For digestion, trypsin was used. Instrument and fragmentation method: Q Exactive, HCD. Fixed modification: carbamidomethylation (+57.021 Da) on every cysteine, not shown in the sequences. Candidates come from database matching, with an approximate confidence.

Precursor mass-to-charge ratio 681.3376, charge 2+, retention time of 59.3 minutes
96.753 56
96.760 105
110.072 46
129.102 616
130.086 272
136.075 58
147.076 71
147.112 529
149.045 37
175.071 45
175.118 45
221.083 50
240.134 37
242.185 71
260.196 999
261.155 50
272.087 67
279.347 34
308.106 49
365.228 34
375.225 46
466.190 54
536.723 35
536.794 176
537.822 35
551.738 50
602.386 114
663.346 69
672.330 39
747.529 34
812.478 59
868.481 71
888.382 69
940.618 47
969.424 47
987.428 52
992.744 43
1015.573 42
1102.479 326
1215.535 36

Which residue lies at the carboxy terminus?
K = lysine.

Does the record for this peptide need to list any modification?
None to report.

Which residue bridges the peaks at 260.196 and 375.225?
The residue matching the gap of 115.029 is aspartate (D), residue mass 115.027.

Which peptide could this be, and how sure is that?
SSDGFEHKVDIK (0.99)

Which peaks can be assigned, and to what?
147.112 -> y1, 260.196 -> y2, 375.225 -> y3, 602.386 -> y5, 868.481 -> y7, 536.794 -> y9^2, 175.071 -> b2, 888.382 -> b8, 1102.479 -> b10, 551.738 -> b10^2, 129.102 -> y1-H2O, 130.086 -> y1-NH3, 242.185 -> y2-H2O, 272.087 -> b3-H2O, 147.076 -> a2, 672.330 -> parent-H2O^2, 365.228 -> int. HKV, 110.072 -> H immonium